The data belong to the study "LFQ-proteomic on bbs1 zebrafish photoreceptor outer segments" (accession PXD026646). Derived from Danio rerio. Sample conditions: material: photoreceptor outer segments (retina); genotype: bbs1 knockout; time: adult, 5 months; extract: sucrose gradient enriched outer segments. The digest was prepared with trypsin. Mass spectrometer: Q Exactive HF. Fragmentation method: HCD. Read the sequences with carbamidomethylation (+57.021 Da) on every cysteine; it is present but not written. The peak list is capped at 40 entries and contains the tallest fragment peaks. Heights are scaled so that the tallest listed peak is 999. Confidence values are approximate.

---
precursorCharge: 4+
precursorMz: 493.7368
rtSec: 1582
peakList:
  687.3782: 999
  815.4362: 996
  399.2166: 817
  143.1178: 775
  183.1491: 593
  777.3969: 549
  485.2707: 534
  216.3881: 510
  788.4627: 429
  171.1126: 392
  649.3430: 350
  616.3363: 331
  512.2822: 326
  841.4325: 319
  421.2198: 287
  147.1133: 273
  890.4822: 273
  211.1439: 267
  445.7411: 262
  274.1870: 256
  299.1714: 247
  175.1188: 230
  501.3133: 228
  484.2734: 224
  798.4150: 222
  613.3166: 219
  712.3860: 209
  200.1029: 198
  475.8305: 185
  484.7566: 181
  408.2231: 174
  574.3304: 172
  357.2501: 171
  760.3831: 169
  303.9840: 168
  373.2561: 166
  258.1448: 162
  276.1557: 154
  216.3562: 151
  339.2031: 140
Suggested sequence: RKPDEINDDDDSGSAPLK
Confidence: weak, 60%
Other possibilities: something unlisted - weak, 40%
Peak labels:
ion	m/z
y1	147.1133
y3	357.2501
Likely interfering peptide: AVQADQVVR [z=2] - b2 171.1126, y1 175.1188, y2 274.1870, b3 299.1714, y3 373.2561, y4 501.3133, y6 687.3782, y7 815.4362